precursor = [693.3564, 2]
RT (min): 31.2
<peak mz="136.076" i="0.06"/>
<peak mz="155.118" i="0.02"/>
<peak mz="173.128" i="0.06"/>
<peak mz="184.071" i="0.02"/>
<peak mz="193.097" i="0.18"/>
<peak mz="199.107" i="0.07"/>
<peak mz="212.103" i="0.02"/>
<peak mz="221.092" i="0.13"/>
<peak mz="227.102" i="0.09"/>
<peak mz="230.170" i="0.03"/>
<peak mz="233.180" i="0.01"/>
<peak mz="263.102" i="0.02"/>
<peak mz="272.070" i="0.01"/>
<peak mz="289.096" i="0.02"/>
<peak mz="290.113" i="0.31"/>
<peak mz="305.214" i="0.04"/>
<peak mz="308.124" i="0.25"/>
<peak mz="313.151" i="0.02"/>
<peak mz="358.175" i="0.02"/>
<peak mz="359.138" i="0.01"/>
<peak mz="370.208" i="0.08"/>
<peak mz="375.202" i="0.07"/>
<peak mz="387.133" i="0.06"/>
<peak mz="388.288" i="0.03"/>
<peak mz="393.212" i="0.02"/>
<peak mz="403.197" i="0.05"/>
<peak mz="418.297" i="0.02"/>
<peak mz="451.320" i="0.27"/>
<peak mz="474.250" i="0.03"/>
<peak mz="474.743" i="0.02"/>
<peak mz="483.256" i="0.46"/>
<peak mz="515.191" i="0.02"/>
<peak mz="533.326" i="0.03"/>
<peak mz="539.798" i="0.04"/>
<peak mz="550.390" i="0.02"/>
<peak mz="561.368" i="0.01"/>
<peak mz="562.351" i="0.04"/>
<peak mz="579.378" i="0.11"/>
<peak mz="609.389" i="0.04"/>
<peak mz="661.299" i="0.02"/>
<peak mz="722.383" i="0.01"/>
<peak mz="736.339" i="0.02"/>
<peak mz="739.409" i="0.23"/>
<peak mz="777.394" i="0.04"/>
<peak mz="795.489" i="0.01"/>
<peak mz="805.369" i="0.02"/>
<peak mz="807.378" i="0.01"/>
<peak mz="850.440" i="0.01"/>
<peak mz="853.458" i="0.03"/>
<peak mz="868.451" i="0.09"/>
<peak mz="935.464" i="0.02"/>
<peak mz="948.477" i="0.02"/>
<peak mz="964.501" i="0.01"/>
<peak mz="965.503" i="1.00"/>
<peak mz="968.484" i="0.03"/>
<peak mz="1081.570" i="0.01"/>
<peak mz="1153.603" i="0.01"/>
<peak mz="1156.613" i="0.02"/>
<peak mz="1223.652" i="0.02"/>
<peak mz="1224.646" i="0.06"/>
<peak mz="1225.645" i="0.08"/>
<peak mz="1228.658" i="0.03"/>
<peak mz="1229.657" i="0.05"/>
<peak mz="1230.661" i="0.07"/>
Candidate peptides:
1. GYSIPEC[Carbamidomethyl]QK[TMTpro] (99%)
Monoisotopic mass: 1384.6981 Da
Precursor error: +0.1 ppm
Explained intensity: 77%
Backbone bonds with an ion: 7 of 8
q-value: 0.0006
Precursor neutral mass: 1384.698 Da
Stretches of unproven order: G1-Y2
Peak labels: 136.08 Imm-Y, 193.10 a2, 199.11 internal PE-CO, 221.09 b2, 227.10 internal PE, 289.10 internal C[Carbamidomethyl]Q, 290.11 b3-H2O, 305.21 tag ion, 308.12 b3, 387.13 internal PEC[Carbamidomethyl], 403.20 b4-H2O, 451.32 y1, 474.25 y5-H2O++, 474.74 y5-NH3++, 483.26 y5++, 515.19 internal PEC[Carbamidomethyl]Q, 539.80 y6++, 561.37 y2-H2O, 562.35 y2-NH3, 579.38 y2, 722.38 y3-NH3, 739.41 y3, 850.44 y4-H2O, 868.45 y4, 948.48 y5-NH3, 965.50 y5

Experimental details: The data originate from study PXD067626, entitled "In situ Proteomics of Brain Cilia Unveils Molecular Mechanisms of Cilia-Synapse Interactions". Species sampled: Mus musculus. Sample details: extract: streptavidin-enriched biotinylated proteins; fraction: fraction 2. Protein cleavage by trypsin. The data were collected using HCD fragmentation.